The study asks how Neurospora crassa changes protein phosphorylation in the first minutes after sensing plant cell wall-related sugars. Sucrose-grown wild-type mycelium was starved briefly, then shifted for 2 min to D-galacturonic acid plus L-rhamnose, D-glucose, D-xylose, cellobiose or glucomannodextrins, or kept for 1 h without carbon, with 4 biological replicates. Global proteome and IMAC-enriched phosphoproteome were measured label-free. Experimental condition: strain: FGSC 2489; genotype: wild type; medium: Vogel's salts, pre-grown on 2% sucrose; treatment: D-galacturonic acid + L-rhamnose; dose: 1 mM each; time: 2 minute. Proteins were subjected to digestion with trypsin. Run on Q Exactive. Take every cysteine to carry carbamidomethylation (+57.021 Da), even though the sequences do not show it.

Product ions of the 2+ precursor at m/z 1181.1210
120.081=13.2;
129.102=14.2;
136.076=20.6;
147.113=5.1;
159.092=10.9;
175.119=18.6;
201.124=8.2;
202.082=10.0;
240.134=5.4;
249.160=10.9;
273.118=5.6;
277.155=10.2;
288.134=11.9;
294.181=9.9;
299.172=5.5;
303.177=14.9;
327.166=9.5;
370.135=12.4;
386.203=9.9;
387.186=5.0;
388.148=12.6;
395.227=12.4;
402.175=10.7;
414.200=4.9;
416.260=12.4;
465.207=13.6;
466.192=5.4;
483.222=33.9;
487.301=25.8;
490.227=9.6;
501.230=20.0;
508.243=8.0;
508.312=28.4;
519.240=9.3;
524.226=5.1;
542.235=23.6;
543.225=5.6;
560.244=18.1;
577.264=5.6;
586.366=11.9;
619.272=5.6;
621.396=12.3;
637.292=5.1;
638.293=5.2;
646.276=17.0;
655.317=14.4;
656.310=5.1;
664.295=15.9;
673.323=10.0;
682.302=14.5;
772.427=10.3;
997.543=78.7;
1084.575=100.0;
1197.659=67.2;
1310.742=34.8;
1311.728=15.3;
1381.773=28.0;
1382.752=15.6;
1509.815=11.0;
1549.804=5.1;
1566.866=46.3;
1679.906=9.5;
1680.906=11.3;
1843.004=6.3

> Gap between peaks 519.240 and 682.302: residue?
A gap of 163.062 fits tyrosine (Y), residue mass 163.063.

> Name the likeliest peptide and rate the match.
SSSGSLYIGQAIISPQGEVALQR
ID confidence: near certain

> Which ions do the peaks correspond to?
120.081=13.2 [?];
129.102=14.2 [?];
136.076=20.6 [Y immonium];
147.113=5.1 [?];
159.092=10.9 [?];
175.119=18.6 [y1];
201.124=8.2 [int SL];
202.082=10.0 [?];
240.134=5.4 [?];
249.160=10.9 [int LY-28];
273.118=5.6 [?];
277.155=10.2 [int LY];
288.134=11.9 [?];
294.181=9.9 [?];
299.172=5.5 [int IGQ];
303.177=14.9 [y2];
327.166=9.5 [?];
370.135=12.4 [?];
386.203=9.9 [?];
387.186=5.0 [?];
388.148=12.6 [b5-18];
395.227=12.4 [?];
402.175=10.7 [?];
414.200=4.9 [int QGEV];
416.260=12.4 [y3];
465.207=13.6 [?];
466.192=5.4 [?];
483.222=33.9 [?];
487.301=25.8 [y4];
490.227=9.6 [?];
501.230=20.0 [b6-18];
508.243=8.0 [?];
508.312=28.4 [?];
519.240=9.3 [b6];
524.226=5.1 [?];
542.235=23.6 [?];
543.225=5.6 [?];
560.244=18.1 [?];
577.264=5.6 [?];
586.366=11.9 [y5];
619.272=5.6 [?];
621.396=12.3 [?];
637.292=5.1 [?];
638.293=5.2 [?];
646.276=17.0 [?];
655.317=14.4 [?];
656.310=5.1 [?];
664.295=15.9 [b7-18];
673.323=10.0 [?];
682.302=14.5 [b7];
772.427=10.3 [y7];
997.543=78.7 [y9];
1084.575=100.0 [y10];
1197.659=67.2 [y11];
1310.742=34.8 [y12];
1311.728=15.3 [?];
1381.773=28.0 [y13];
1382.752=15.6 [?];
1509.815=11.0 [?];
1549.804=5.1 [?];
1566.866=46.3 [y15];
1679.906=9.5 [?];
1680.906=11.3 [?];
1843.004=6.3 [y17]